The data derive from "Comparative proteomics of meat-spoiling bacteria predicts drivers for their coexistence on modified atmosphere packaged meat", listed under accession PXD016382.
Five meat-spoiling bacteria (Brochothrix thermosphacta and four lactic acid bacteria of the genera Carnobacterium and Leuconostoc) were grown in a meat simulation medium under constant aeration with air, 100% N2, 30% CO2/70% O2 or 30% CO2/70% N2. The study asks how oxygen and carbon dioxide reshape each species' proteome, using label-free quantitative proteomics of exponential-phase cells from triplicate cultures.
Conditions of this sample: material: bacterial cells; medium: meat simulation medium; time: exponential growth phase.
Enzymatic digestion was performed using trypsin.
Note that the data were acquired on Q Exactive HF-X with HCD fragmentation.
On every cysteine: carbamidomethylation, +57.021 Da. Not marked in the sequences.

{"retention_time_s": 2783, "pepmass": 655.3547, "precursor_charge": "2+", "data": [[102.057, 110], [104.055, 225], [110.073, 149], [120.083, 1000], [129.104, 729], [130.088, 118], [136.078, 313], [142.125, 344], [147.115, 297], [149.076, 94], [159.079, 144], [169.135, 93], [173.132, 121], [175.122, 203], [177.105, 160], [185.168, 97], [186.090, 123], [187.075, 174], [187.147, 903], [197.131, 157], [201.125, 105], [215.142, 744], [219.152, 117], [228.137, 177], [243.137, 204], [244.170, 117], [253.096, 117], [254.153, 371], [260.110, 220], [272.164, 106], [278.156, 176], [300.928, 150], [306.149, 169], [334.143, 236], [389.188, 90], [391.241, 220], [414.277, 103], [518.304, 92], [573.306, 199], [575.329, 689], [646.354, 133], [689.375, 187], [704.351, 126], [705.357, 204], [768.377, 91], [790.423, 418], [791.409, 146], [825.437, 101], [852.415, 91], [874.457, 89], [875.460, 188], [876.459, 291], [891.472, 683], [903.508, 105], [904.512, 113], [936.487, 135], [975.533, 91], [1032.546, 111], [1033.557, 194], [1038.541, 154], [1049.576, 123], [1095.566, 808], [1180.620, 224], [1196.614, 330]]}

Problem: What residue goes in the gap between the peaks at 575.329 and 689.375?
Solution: Difference 114.046, in line with asparagine (N) (residue mass 114.043).

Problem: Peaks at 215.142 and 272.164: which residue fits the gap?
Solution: The difference is 57.022, which corresponds to glycine (G), residue mass 57.021.

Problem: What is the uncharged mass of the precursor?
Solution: Taking the proton mass 1.00728 off the m/z and then multiplying by 2 gives 1308.695 Da.

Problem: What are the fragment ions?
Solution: [(104.055, "imm(M)"), (120.083, "imm(F)"), (129.104, "y(1)-H2O"), (130.088, "y(1)-NH3"), (147.115, "y(1)"), (159.079, "int TG"), (173.132, "int SL-CO"), (187.147, "a(2)"), (197.131, "b(2)-H2O"), (201.125, "int SL"), (215.142, "b(2)"), (244.170, "a(3)"), (254.153, "b(3)-H2O"), (272.164, "b(3)"), (278.156, "y(2)"), (306.149, "int TGF"), (391.241, "y(3)"), (575.329, "y(5)"), (646.354, "p-H2O^2+"), (689.375, "y(6)"), (790.423, "y(7)"), (891.472, "y(8)"), (1032.546, "b(10)"), (1038.541, "y(9)"), (1095.566, "y(10)"), (1196.614, "y(11)")]

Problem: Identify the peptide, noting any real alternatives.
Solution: ITGFTTNPSLMK
Estimated confidence: 99%

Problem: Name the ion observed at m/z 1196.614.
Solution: The ion observed at m/z 1196.614 is y(11). It represents the last 11 residues (TGFTTNPSLMK), charge 1+.

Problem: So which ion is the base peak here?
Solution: Identity of m/z 120.083: imm(F) - the immonium ion of phenylalanine.